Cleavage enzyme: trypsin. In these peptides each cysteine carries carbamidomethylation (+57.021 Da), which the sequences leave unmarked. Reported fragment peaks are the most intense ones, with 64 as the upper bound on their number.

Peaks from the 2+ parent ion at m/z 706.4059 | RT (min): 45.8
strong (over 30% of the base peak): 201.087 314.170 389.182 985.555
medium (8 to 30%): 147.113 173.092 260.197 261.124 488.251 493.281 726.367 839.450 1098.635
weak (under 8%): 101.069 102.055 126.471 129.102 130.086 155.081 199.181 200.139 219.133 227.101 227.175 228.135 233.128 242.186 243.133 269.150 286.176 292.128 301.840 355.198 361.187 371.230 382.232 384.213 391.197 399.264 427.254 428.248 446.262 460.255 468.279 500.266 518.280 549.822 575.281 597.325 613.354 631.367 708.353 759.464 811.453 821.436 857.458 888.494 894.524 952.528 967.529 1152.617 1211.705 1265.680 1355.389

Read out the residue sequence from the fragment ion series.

Precursor at m/z 706.4059 and 2+, hence neutral mass 1410.797 Da.

y ions, from the C-terminus, starting at water plus a proton (19.018):
y1 147.113: +128.095 = K
y2 260.197: +113.084 = L/I
y4 518.280: +258.083 = maybe E + E
y5 631.367: +113.087 = L/I
y6 759.464: +128.097 = K
y7 888.494: +129.030 = E
y8 985.555: +97.061 = P
y9 1098.635: +113.080 = L/I
y10 1211.705: +113.070 = L/I
Delta (MH+ - last y): 200.10 = a gap (could be A + E, or L/I + S, or T + V, in either order)

b ions in order from the N-terminus, measured from a proton (1.007):
b2 201.087: +200.080 = a gap (could be A + E, in either order)
b3 314.170: +113.083 = L/I
b4 427.254: +113.084 = L/I
b(n) 894.524: +467.270 = unidentified residues
b(n) 1152.617: +258.093 = maybe E + E
Going from the last b ion to the whole peptide (MH+ minus water): 241.18 = a gap (could be K + L/I, in either order)

Together the steps give [200.080 Da]LLPEKL[258.093 Da]LK, with each open stretch written as its mass. L stands for leucine or isoleucine, which have the same mass.

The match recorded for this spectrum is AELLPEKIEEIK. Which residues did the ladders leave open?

200.080 = AE (calculated 200.080)
258.093 = EE (calculated 258.085)
Peptide mass: 1410.797 Da (calculated).

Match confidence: 99%
Fragment annotation: y(8)+ at 985.555; b(3)+ at 314.170; b(2)+ at 201.087; PEKIEE internal at 726.367; y(9)+ at 1098.635; y(2)+ at 260.197; y(1)+ at 147.113; a(2)+ at 173.092; y(8)++ at 493.281; y(1)-H2O+ at 129.102; b(10)+ at 1152.617; y(6)+ at 759.464; a(3)+ at 286.176; PEK internal at 355.198; LL-CO internal at 199.181; y(4)+ at 518.280; b(4)+ at 427.254; y(10)+ at 1211.705; y(7)+ at 888.494; y(1)-NH3+ at 130.086; LPEK internal at 468.279; y(5)+ at 631.367; PEKIE internal at 597.325; PE internal at 227.101; y(8)-H2O+ at 967.529; y(5)-H2O+ at 613.354; EL internal at 243.133; LL internal at 227.175; b(8)+ at 894.524; y(9)++ at 549.822; b(11)+ at 1265.680; Imm-E at 102.055; y(3)-H2O+ at 371.230; y(4)-H2O+ at 500.266; y(2)-H2O+ at 242.186